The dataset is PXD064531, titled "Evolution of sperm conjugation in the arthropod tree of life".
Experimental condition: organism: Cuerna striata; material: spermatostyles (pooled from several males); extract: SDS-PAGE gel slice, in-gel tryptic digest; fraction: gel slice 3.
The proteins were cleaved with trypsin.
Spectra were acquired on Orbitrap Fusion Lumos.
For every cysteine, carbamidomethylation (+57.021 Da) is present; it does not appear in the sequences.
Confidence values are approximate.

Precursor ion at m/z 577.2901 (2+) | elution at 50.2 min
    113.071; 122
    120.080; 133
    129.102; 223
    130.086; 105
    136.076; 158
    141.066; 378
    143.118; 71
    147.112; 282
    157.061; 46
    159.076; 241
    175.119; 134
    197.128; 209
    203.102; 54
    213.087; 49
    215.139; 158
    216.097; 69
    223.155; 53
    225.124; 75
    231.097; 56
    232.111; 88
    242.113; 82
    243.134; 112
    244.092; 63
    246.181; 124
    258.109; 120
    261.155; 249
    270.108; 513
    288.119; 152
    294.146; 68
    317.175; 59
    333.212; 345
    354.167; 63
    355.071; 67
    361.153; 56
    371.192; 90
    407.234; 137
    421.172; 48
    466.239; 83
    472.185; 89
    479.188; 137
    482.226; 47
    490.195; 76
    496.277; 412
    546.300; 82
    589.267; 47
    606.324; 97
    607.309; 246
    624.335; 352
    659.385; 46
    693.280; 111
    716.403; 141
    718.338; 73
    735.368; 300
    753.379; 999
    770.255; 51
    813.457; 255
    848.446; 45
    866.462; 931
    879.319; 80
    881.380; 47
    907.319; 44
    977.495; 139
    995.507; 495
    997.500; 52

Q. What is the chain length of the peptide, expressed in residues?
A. Residues: 10.

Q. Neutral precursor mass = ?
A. Taking the proton mass 1.00728 off the m/z and then multiplying by 2 gives 1152.566 Da.

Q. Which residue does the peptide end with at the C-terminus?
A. K (lysine).

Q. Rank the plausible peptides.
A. GTELEQYSVK
Match confidence: confident

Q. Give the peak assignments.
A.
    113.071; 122 unknown
    120.080; 133 unknown
    129.102; 223 y1-H2O
    130.086; 105 y1-NH3
    136.076; 158 immonium Y
    141.066; 378 b2-H2O
    143.118; 71 unknown
    147.112; 282 y1
    157.061; 46 unknown
    159.076; 241 b2
    175.119; 134 unknown
    197.128; 209 unknown
    203.102; 54 int. TE-CO
    213.087; 49 int. TE-H2O
    215.139; 158 int. EL-CO
    216.097; 69 unknown
    223.155; 53 unknown
    225.124; 75 int. EL-H2O
    231.097; 56 int. TE
    232.111; 88 unknown
    242.113; 82 unknown
    243.134; 112 int. EL
    244.092; 63 unknown
    246.181; 124 y2
    258.109; 120 int. EQ
    261.155; 249 unknown
    270.108; 513 b3-H2O
    288.119; 152 b3
    294.146; 68 unknown
    317.175; 59 unknown
    333.212; 345 y3
    354.167; 63 unknown
    355.071; 67 unknown
    361.153; 56 unknown
    371.192; 90 int. LEQ
    407.234; 137 unknown
    421.172; 48 int. EQY
    466.239; 83 unknown
    472.185; 89 unknown
    479.188; 137 unknown
    482.226; 47 unknown
    490.195; 76 unknown
    496.277; 412 y4
    546.300; 82 unknown
    589.267; 47 unknown
    606.324; 97 y5-H2O
    607.309; 246 y5-NH3
    624.335; 352 y5
    659.385; 46 unknown
    693.280; 111 unknown
    716.403; 141 unknown
    718.338; 73 unknown
    735.368; 300 y6-H2O
    753.379; 999 y6
    770.255; 51 unknown
    813.457; 255 unknown
    848.446; 45 y7-H2O
    866.462; 931 y7
    879.319; 80 unknown
    881.380; 47 unknown
    907.319; 44 unknown
    977.495; 139 y8-H2O
    995.507; 495 y8
    997.500; 52 unknown

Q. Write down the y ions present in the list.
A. y1, y2, y3, y4, y5, y6, y7 and y8.